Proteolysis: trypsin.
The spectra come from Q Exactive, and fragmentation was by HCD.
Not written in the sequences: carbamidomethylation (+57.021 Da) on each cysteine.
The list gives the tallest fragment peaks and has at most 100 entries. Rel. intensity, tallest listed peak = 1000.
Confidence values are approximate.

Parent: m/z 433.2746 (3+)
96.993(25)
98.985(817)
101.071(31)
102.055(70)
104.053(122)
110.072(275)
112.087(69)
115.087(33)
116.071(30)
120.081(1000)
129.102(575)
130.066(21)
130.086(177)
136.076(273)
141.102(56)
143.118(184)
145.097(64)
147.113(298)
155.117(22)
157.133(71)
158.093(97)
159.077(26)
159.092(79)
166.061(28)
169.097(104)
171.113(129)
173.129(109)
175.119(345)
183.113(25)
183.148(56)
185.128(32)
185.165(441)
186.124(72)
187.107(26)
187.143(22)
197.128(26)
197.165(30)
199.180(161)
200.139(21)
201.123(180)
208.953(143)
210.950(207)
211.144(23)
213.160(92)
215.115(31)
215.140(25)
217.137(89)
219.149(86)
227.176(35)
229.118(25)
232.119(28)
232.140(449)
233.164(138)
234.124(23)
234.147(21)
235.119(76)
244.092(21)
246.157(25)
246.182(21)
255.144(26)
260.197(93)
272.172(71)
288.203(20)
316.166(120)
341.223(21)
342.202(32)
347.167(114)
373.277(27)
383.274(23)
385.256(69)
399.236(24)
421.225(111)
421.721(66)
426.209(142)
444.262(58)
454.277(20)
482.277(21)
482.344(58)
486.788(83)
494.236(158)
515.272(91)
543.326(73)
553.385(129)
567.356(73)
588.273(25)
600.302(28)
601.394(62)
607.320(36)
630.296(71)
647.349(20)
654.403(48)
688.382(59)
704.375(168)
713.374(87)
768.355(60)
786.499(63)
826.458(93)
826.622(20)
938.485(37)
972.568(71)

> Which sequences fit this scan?
VILGEGKLDILK 99%

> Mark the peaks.
102.055 E immonium
129.102 y1-H2O
130.086 y1-NH3
147.113 y1
185.165 a2
187.143 y3(2+)
213.160 b2
260.197 y2
373.277 y3
486.788 y9(2+)
543.326 y10(2+)
567.356 b11-H2O(2+)
601.394 y5
786.499 y7
972.568 y9
Probable co-eluting peptide: MLKPAFIFDGR [z=3] - y1 175.119, y2 232.140, y3 347.167, y4 494.236, y5 607.320, b6 688.382